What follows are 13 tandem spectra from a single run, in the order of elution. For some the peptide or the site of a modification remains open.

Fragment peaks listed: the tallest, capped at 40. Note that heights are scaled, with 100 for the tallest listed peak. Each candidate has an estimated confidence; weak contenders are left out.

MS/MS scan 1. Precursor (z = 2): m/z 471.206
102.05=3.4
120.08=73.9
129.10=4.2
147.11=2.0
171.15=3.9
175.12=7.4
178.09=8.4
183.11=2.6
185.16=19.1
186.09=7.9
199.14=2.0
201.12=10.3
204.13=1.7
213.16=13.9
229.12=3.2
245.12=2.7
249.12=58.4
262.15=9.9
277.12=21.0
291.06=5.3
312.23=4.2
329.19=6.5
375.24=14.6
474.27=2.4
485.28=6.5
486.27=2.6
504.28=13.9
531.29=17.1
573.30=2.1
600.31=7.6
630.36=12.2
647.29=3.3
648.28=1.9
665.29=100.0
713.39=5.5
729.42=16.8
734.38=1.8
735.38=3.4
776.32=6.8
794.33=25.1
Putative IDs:
  FEC[Carboxymethyl]EISR (99%)
Fragment annotation: 175.12 [y1] | 262.15 [y2] | 375.24 [y3] | 504.28 [y4] | 665.29 [y5] | 794.33 [y6] | 277.12 [b2] | 245.12 [y2-NH3] | 647.29 [y5-H2O] | 776.32 [y6-H2O] | 249.12 [a2] | 183.11 [int(IS-H2O)] | 201.12 [int(IS)] | 291.06 [int(EC[Carboxymethyl])] | 102.05 [Imm-E] | 120.08 [Imm-F]
Probably co-isolated: EVIDGVPGR (2+), giving 229.12 [b2] | 329.19 [y3] | 485.28 [y5] | 600.31 [y6] | 713.39 [y7]

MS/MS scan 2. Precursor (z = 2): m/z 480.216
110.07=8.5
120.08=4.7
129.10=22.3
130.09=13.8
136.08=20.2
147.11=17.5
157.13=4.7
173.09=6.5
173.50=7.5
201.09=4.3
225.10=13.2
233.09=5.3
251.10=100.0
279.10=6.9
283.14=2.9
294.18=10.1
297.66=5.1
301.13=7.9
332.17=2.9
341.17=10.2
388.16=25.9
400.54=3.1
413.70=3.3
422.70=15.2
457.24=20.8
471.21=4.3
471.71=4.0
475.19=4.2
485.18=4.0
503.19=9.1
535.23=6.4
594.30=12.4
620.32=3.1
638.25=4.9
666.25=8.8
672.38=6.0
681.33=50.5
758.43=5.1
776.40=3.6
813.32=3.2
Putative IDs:
  DYSHYFK (99%)
Fragment annotation: 147.11 [y1] | 294.18 [y2] | 457.24 [y3] | 594.30 [y4] | 297.66 [y4++] | 681.33 [y5] | 341.17 [y5++] | 422.70 [y6++] | 279.10 [b2] | 503.19 [b4] | 666.25 [b5] | 813.32 [b6] | 129.10 [y1-H2O] | 130.09 [y1-NH3] | 332.17 [y5-H2O++] | 413.70 [y6-H2O++] | 485.18 [b4-H2O] | 251.10 [a2] | 475.19 [a4] | 638.25 [a5] | 471.21 [parent-H2O++] | 471.71 [parent-NH3++] | 225.10 [int(SH)] | 301.13 [int(HY)] | 388.16 [int(YSH)] | 535.23 [int(SHYF)] | 110.07 [Imm-H] | 120.08 [Imm-F] | 136.08 [Imm-Y]

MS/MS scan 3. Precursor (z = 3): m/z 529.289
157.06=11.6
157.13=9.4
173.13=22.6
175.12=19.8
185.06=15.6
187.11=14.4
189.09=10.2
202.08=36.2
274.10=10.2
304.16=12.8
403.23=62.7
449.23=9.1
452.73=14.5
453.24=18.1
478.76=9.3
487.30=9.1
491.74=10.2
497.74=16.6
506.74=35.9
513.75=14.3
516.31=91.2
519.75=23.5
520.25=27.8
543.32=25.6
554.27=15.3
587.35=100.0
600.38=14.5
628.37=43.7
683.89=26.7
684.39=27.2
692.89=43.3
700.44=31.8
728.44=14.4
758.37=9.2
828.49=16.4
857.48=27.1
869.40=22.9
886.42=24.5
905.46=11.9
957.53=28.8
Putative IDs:
  SNEGLKEQLAIVER (99%)
Fragment annotation: 175.12 [y1] | 304.16 [y2] | 403.23 [y3] | 516.31 [y4] | 587.35 [y5] | 700.44 [y6] | 828.49 [y7] | 957.53 [y8] | 543.32 [y9++] | 628.37 [y11++] | 692.89 [y12++] | 202.08 [b2] | 758.37 [b7] | 886.42 [b8] | 683.89 [y12-H2O++] | 185.06 [b2-NH3] | 869.40 [b8-NH3] | 684.39 [y12-H2O++ isotope]

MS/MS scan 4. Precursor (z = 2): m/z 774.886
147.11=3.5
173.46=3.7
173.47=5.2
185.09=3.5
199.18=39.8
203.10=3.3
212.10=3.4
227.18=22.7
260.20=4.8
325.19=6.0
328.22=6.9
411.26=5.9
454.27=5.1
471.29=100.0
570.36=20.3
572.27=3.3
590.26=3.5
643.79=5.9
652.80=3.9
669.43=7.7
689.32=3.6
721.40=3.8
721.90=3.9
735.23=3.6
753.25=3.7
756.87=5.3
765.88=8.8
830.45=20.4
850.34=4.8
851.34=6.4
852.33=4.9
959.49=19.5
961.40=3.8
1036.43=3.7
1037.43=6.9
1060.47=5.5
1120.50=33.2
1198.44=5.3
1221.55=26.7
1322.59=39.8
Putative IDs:
  LLTTC[Carboxymethyl]EC[Carboxymethyl]VVPNLK (99%)
Fragment annotation: 147.11 [y1] | 260.20 [y2] | 471.29 [y4] | 570.36 [y5] | 669.43 [y6] | 830.45 [y7] | 959.49 [y8] | 1120.50 [y9] | 1221.55 [y10] | 1322.59 [y11] | 227.18 [b2] | 328.22 [b3] | 454.27 [y4-NH3] | 652.80 [y11-H2O++] | 411.26 [b4-H2O] | 572.27 [b5-H2O] | 961.40 [b8-H2O] | 1060.47 [b9-H2O] | 199.18 [a2] | 765.88 [parent-H2O++] | 185.09 [int(TT-H2O)] | 203.10 [int(TT)] | 212.10 [int(PN)] | 325.19 [int(PNL)]

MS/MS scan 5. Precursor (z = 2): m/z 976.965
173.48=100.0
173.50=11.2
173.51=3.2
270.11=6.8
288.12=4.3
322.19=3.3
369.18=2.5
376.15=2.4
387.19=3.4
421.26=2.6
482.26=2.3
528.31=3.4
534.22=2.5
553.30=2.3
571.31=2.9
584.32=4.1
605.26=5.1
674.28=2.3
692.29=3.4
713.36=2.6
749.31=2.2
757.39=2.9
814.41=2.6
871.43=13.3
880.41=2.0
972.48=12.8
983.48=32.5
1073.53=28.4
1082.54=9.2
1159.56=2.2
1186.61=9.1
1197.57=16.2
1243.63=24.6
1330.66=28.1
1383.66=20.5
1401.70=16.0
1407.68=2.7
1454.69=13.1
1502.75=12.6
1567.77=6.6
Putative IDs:
  GTEYTASGLTTGTEYVFR (99%)
Fragment annotation: 322.19 [y2] | 421.26 [y3] | 584.32 [y4] | 713.36 [y5] | 814.41 [y6] | 871.43 [y7] | 972.48 [y8] | 1073.53 [y9] | 1186.61 [y10] | 1243.63 [y11] | 1330.66 [y12] | 1401.70 [y13] | 1502.75 [y14] | 288.12 [b3] | 880.41 [b9] | 270.11 [b3-H2O] | 534.22 [b5-H2O] | 605.26 [b6-H2O] | 692.29 [b7-H2O] | 749.31 [b8-H2O]
Probably co-isolated: ESAVLAWDVPENDGGAPVK (2+), giving 387.19 [b4] | 528.31 [y6] | 571.31 [b6] | 757.39 [b7] | 983.48 [y10] | 1082.54 [y11] | 1197.57 [b11] | 1383.66 [y13] | 1454.69 [y14] | 1567.77 [y15]

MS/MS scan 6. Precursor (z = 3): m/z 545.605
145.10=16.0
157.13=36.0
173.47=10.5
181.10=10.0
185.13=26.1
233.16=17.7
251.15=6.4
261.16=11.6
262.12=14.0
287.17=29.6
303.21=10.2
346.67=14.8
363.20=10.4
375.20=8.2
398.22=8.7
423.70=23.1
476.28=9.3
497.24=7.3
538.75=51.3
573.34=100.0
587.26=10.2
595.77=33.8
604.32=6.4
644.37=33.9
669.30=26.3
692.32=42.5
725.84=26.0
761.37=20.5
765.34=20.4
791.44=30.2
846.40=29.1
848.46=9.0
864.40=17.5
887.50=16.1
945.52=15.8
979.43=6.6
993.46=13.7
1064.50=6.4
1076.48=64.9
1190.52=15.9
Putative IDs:
  LALFNPDVC[Carboxymethyl]WDRK (99%)
Fragment annotation: 303.21 [y2] | 604.32 [y4] | 765.34 [y5] | 864.40 [y6] | 979.43 [y7] | 1076.48 [y8] | 538.75 [y8++] | 1190.52 [y9] | 595.77 [y9++] | 669.30 [y10++] | 725.84 [y11++] | 761.37 [y12++] | 185.13 [b2] | 846.40 [y6-H2O] | 423.70 [y6-H2O++] | 587.26 [y9-NH3++] | 157.13 [a2] | 233.16 [int(LF-CO)] | 261.16 [int(LF)] | 262.12 [int(FN)] | 375.20 [int(LFN)]

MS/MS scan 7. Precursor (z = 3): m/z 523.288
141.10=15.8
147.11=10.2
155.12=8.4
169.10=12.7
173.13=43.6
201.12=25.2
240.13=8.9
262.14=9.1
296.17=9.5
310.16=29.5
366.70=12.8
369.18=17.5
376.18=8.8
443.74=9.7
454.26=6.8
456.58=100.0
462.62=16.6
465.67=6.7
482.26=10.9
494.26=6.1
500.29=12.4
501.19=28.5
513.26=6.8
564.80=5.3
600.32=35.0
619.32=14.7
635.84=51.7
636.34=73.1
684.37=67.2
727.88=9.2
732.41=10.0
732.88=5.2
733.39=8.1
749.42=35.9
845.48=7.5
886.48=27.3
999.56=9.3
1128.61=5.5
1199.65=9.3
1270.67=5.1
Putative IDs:
  LSPAAELHLIFNDK (99%)
Fragment annotation: 147.11 [y1] | 262.14 [y2] | 376.18 [y3] | 636.34 [y5] | 749.42 [y6] | 886.48 [y7] | 443.74 [y7++] | 999.56 [y8] | 500.29 [y8++] | 1128.61 [y9] | 564.80 [y9++] | 1199.65 [y10] | 600.32 [y10++] | 1270.67 [y11] | 635.84 [y11++] | 684.37 [y12++] | 456.58 [y12+++] | 727.88 [y13++] | 201.12 [b2] | 619.32 [y5-NH3] | 310.16 [y5-NH3++] | 732.41 [y6-NH3] | 366.70 [y6-NH3++] | 173.13 [a2] | 141.10 [int(PA-CO)] | 169.10 [int(PA)] | 240.13 [int(PAA)] | 369.18 [int(PAAE)] | 482.26 [int(PAAEL)]

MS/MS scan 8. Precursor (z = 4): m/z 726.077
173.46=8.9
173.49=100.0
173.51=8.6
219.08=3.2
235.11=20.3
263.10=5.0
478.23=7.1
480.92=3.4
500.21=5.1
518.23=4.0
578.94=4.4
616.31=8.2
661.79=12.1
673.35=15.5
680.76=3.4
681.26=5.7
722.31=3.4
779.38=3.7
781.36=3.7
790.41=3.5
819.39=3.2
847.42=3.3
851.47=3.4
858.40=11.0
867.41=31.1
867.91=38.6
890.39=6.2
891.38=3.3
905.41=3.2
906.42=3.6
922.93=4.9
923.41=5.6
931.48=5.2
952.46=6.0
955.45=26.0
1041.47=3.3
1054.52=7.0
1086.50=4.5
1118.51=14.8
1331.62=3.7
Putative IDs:
  DFSSVEGVSMEPGTFNVYPC[Carboxymethyl]YHLHK (90%)
Fragment annotation: 858.40 [y6] | 955.45 [y7] | 478.23 [y7++] | 1118.51 [y8] | 1331.62 [y10] | 867.41 [y14++] | 263.10 [b2] | 722.31 [b7] | 781.36 [y12-H2O++] | 922.93 [y15-H2O++] | 923.41 [y15-NH3++] | 518.23 [b5-H2O] | 890.39 [b9-H2O] | 235.11 [a2] | 616.31 [int(PGTFNV)] | 867.91 [y14++ isotope]

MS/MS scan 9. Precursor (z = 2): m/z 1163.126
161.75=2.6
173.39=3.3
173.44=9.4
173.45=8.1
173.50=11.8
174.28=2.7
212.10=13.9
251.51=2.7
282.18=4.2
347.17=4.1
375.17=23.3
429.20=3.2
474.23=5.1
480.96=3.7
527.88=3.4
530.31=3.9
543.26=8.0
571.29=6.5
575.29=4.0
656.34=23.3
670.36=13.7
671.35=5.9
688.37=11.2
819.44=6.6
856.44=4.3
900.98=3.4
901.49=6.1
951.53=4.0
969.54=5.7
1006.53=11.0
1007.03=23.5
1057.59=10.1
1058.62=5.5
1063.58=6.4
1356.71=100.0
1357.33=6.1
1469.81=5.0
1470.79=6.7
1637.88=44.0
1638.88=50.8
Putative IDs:
  VTLPNYPAIPSDATLEIQNLR (90%)
Fragment annotation: 530.31 [y4] | 1057.59 [y9] | 1356.71 [y12] | 1469.81 [y13] | 1637.88 [y15] | 819.44 [y15++] | 900.98 [y16++] | 1006.53 [y18++] | 688.37 [b6] | 856.44 [b8] | 969.54 [b9] | 670.36 [b6-H2O] | 671.35 [b6-NH3] | 951.53 [b9-H2O] | 212.10 [int(PN)] | 282.18 [int(PAI)] | 375.17 [int(PNY)] | 543.26 [int(PNYPA)] | 656.34 [int(PNYPAI)] | 901.49 [y16++ isotope] | 1007.03 [y18++ isotope] | 1638.88 [y15 isotope]

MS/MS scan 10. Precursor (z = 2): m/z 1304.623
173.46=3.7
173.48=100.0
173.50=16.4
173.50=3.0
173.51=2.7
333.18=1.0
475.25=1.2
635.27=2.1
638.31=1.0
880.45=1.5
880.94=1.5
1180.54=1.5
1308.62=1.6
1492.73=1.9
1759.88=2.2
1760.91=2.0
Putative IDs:
  DDLSGFVDPGLALQDAQDLYAAGEK (90%)
Fragment annotation: 333.18 [y3] | 475.25 [y5] | 638.31 [y6] | 1180.54 [y11] | 1308.62 [y12] | 1492.73 [y14] | 1759.88 [y17] | 880.45 [y17++] | 635.27 [b6]

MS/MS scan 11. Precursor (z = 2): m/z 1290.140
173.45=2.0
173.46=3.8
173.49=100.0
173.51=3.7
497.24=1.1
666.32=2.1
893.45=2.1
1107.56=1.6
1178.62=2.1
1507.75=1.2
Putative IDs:
  DGPNIQTSFLDNVATLNIFQTDR (60%)
  something else (40%)
Fragment annotation: 666.32 [y5] | 893.45 [y7] | 1178.62 [y10] | 497.24 [b5]

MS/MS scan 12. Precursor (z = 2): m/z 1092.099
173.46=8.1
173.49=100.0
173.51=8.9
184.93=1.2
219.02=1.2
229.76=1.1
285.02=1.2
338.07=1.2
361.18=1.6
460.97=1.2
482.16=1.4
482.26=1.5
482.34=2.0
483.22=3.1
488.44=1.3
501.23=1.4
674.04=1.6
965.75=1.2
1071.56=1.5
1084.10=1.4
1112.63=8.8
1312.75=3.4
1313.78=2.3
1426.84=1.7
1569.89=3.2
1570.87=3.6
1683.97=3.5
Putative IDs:
  GEGTGVLGSLSLPLSELLVADR (60%)
  something else (40%)
Fragment annotation: 361.18 [y3] | 1112.63 [y10] | 1312.75 [y12] | 1569.89 [y15] | 501.23 [b6] | 1071.56 [b12] | 483.22 [b6-H2O]

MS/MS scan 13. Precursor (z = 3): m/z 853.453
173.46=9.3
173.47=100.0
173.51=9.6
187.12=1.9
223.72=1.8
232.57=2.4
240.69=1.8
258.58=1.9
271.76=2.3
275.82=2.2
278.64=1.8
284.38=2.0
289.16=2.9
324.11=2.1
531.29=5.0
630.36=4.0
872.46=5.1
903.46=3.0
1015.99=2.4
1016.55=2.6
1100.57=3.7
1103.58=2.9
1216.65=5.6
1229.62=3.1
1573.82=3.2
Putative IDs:
  DLFLREEISLLEDLNQVIENR (99%)
Fragment annotation: 289.16 [y2] | 531.29 [y4] | 630.36 [y5] | 872.46 [y7] | 1100.57 [y9] | 1229.62 [y10] | 903.46 [b7] | 1016.55 [b8] | 1103.58 [b9] | 1216.65 [b10] | 1573.82 [b13]

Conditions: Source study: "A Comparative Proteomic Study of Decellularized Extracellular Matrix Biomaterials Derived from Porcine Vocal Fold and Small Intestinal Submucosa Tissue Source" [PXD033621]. The sample under study is from Sus scrofa. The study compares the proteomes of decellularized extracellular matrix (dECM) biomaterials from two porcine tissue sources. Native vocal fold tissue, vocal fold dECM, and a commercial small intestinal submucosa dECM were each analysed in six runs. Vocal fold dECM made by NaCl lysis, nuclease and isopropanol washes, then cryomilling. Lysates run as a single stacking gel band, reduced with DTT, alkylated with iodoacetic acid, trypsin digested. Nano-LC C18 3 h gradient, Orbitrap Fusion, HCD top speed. Recorded for this sample: material: vocal fold; treatment: decellularized. Protein cleavage by trypsin. Acquired on Orbitrap Fusion.